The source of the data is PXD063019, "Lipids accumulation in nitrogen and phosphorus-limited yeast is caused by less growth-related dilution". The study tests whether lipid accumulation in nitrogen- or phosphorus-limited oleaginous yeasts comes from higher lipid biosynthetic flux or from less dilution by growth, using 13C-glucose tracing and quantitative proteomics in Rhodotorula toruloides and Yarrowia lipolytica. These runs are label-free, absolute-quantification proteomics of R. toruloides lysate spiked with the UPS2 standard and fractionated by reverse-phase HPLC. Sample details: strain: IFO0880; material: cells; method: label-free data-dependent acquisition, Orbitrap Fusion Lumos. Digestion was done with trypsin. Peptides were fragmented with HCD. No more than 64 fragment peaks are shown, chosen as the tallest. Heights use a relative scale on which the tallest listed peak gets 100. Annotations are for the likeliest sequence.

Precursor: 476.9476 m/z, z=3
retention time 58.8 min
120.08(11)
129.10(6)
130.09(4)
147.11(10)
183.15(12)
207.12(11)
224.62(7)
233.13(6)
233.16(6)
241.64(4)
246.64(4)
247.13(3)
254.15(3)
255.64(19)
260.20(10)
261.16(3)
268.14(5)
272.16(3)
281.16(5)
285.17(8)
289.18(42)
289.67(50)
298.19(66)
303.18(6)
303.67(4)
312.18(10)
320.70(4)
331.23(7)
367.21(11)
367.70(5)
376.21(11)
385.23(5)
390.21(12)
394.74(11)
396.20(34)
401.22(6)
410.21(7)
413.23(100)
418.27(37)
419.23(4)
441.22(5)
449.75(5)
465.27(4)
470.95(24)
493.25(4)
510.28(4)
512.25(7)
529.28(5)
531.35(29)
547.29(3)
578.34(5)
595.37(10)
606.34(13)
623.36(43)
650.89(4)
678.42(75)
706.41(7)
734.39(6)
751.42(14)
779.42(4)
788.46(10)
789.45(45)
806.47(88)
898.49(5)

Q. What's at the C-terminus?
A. Lysine, K.

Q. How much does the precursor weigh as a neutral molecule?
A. 1427.821 Da, found by subtracting 1.00728 from the m/z and multiplying the difference by 3.

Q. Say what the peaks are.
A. 413.23: b3 | 806.47: y7 | 678.42: y6 | 789.45: y7-NH3 | 623.36: b5 | 418.27: y4 | 396.20: b3-NH3 | 531.35: y5 | 470.95: parent-H2O^3+ | 255.64: b4^2+ | 751.42: b6 | 606.34: b5-NH3 | 120.08: Imm-F | 367.21: b6-H2O^2+ | 394.74: y7-H2O^2+ | 207.12: b3^2+ | 376.21: b6^2+ | 788.46: y7-H2O | 595.37: a5 | 147.11: y1 | 260.20: y2 | 312.18: b5^2+ | 285.17: b2 | 331.23: y3 | 303.18: b5-H2O^2+ | 129.10: y1-H2O | 734.39: b6-NH3 | 233.16: int. FI-CO | 268.14: b2-NH3 | 898.49: b7 | 449.75: b7^2+ | 367.70: b6-NH3^2+ | 385.23: a3 | 130.09: y1-NH3 | 493.25: b4-NH3 | 510.28: b4 | 650.89: y11^2+ | 419.23: int. FISA | 246.64: b4-H2O^2+ | 303.67: b5-NH3^2+ | 254.15: int. ISA-H2O | 261.16: int. FI | 247.13: b4-NH3^2+ | 272.16: int. ISA

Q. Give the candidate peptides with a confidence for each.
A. QRQPIQFISALK [99%]

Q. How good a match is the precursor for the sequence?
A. By calculation the m/z is 476.9489, which means an error of -2.7 ppm.

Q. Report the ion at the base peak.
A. The peak at m/z 413.23 is b3: the first 3 residues (QRQ), charge 1+.

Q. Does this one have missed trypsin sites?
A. 1 missed, following R2.